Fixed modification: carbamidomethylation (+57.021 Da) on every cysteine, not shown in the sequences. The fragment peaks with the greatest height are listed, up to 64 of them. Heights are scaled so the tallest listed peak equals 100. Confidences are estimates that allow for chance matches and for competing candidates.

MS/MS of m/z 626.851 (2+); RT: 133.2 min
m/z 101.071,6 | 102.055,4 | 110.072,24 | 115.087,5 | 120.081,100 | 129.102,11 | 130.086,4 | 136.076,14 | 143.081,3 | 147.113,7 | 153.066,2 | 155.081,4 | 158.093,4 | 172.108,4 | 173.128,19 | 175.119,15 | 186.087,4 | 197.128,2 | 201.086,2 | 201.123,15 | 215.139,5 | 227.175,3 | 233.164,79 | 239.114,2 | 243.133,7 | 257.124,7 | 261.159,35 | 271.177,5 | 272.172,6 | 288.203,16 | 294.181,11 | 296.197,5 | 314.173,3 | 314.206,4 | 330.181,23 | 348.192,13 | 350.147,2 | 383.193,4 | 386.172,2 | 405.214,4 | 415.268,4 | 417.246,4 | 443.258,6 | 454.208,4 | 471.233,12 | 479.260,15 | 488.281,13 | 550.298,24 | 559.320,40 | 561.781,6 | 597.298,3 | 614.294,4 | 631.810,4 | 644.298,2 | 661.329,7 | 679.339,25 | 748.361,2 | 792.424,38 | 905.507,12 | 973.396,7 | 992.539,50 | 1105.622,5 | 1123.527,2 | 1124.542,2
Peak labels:
147.113	y(1) +K
294.181	y(2) +F
479.260	y(4) +GQ
550.298	y(5) +A
679.339	y(6) +E
792.424	y(7) +L
905.507	y(8) +I
992.539	y(9) +S
1105.622	y(10) +L
261.159	b(2) +FL
348.192	b(3) +S
129.102	y(1)-H2O
130.086	y(1)-NH3
405.214	y(3)-NH3
661.329	y(6)-H2O
330.181	b(3)-H2O
233.164	a(2)
158.093	internal GQ-CO
173.128	internal LS-CO
186.087	internal GQ
201.086	internal EA
201.123	internal LS
215.139	internal LE-CO
227.175	internal IL
243.133	internal LE
257.124	internal AGQ
296.197	internal LSI-H2O
314.173	internal LEA
314.206	internal LSI
101.071	immonium Q
102.055	immonium E
120.081	immonium F
Peptide: FLSILEAGQFK
ID confidence: very high
PTMs: none; Share of listed intensity explained: 71%; Backbone bonds with an ion: 9 of 10; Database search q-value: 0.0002; Observed mass: 1251.687 Da; Residues whose order the peaks leave open: G8-Q9

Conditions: The biological material was derived from Aedes aegypti aegypti. Sample conditions: material: eggshell from mature ovarian follicles; extract: 6 M guanidine hydrochloride extraction, gel band; time: 4 days after blood meal. Protein cleavage by trypsin. Instrument: Q Exactive Plus.